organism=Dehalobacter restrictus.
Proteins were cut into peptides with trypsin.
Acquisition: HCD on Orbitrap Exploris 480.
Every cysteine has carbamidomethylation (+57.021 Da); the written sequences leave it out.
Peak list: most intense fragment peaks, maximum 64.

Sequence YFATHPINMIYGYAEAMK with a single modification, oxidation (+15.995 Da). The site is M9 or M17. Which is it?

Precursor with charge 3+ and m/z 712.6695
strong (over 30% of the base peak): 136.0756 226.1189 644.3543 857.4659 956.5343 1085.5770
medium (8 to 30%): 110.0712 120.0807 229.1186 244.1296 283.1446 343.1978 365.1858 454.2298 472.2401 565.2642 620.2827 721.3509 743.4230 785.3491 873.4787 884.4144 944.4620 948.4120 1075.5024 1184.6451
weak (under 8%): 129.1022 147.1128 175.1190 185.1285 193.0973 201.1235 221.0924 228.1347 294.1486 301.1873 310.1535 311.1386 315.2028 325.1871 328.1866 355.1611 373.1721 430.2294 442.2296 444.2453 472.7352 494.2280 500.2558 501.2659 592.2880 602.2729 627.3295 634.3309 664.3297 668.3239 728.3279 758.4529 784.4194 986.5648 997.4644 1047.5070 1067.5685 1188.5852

YFATHPINMIYGYAEAM(+15.99)K, modified at M17. The ions y5 at 565.2642, y8 at 948.4120 and b9 at 1075.5024 fit M17 and not M9.

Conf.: 99%
Matched peaks: 136.0756: Imm-Y | 1075.5024: b9 | 944.4620: b8 | 948.4120: y8 | 884.4144: y8-CH4SO | 785.3491: y7 | 283.1446: a2 | 721.3509: y7-CH4SO | 120.0807: Imm-F | 620.2827: b5 | 565.2642: y5 | 110.0712: Imm-H | 365.1858: y3 | 501.2659: y5-CH4SO | 1188.5852: b10 | 294.1486: y2 | 472.7352: b8²⁺ | 728.3279: y6 | 325.1871: PIN internal | 494.2280: y4 | 592.2880: a5 | 664.3297: y6-CH4SO | 311.1386: b2 | 147.1128: y1 | 1047.5070: a9 | 301.1873: y3-CH4SO | 129.1022: y1-H2O | 602.2729: b5-H2O | 430.2294: y4-CH4SO | 310.1535: ATH internal